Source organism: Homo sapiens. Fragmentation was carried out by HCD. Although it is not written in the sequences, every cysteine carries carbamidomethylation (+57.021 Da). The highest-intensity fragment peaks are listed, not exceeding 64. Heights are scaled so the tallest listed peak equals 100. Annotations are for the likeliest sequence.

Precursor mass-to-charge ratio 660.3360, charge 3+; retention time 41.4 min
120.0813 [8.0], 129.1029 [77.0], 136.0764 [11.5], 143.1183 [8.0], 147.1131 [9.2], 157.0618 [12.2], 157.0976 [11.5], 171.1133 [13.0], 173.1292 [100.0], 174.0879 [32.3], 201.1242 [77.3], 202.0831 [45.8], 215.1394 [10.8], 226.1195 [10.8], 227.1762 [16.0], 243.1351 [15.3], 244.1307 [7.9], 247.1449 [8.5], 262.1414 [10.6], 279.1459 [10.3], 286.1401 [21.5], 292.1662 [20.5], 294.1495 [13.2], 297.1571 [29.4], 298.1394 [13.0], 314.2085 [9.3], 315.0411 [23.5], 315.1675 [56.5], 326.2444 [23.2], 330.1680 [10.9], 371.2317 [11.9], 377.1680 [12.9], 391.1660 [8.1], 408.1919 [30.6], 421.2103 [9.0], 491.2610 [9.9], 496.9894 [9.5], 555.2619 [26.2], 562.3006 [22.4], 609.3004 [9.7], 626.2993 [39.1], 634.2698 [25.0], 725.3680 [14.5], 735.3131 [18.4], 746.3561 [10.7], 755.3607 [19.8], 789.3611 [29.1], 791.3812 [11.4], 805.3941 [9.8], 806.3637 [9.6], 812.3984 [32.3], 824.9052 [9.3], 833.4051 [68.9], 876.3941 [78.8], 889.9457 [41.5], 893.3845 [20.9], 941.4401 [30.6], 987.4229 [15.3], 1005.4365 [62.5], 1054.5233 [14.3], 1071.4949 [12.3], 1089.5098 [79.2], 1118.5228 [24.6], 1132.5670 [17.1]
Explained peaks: 262.1414 is y2 | 377.1680 is y3 | 634.2698 is y6 | 735.3131 is y7 | 806.3637 is y8 | 893.3845 is y9 | 1089.5098 is y11 | 609.3004 is y12(2+) | 755.3607 is y14(2+) | 833.4051 is y16(2+) | 889.9457 is y17(2+) | 201.1242 is b2 | 314.2085 is b3 | 371.2317 is b4 | 244.1307 is y2-18 | 1071.4949 is y11-18 | 746.3561 is y14-18(2+) | 173.1292 is a2 | 286.1401 is internal-GVE | 421.2103 is internal-EYK | 136.0764 is immonium Y
Suggested sequence: SLIGVEYKPVSATGAEDKD (very strong)
Elemental formula: C86H139N21O32
Share of listed intensity explained: 38%
Bonds covered: 12 of 18
Protein match: Bifunctional glutamate/proline--tRNA ligase (EPRS1, P07814)
Location: 944-962
Organism: Homo sapiens
Stretches of unproven order: S1-L2, E6-Y7, P9-V10, G14-E16, K18-D19